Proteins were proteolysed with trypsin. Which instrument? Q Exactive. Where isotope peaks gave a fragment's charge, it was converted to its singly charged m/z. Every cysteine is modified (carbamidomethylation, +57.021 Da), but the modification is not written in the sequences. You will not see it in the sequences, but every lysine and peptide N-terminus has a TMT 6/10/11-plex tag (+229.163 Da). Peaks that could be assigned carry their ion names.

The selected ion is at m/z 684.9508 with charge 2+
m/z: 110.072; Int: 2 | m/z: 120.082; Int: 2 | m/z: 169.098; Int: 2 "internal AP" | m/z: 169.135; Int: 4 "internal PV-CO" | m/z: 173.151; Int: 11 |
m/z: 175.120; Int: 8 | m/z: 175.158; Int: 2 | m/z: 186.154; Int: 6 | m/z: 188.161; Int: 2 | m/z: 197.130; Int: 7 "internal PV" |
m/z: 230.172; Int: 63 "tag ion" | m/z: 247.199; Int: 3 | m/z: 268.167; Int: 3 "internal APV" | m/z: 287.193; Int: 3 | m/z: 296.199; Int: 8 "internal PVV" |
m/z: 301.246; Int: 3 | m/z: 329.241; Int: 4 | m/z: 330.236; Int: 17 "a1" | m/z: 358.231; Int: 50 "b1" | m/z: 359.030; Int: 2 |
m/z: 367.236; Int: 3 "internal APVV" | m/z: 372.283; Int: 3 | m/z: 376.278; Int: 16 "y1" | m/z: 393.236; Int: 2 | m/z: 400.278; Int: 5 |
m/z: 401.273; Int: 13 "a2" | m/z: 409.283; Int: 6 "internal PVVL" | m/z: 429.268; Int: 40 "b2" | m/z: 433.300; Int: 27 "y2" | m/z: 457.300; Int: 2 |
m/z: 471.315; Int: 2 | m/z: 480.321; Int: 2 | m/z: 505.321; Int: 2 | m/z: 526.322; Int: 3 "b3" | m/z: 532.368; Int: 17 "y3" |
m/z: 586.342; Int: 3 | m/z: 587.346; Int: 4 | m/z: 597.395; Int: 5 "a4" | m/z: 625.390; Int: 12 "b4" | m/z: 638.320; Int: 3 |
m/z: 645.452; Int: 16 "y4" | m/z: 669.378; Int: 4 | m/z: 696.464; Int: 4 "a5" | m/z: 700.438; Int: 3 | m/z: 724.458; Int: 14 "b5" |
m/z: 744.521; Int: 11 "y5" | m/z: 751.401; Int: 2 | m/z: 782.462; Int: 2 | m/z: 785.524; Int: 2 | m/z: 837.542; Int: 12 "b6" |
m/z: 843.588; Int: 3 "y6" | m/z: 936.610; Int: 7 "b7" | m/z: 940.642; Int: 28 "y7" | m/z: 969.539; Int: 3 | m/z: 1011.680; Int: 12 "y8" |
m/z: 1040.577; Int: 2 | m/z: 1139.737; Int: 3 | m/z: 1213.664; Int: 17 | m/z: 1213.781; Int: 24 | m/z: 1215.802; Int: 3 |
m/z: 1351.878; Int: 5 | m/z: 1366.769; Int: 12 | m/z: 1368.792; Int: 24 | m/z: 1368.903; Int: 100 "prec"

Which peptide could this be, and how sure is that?
QAPVVLVGK (99%)

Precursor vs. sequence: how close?
The m/z should be 684.9526 in theory, so the error is -2.6 ppm.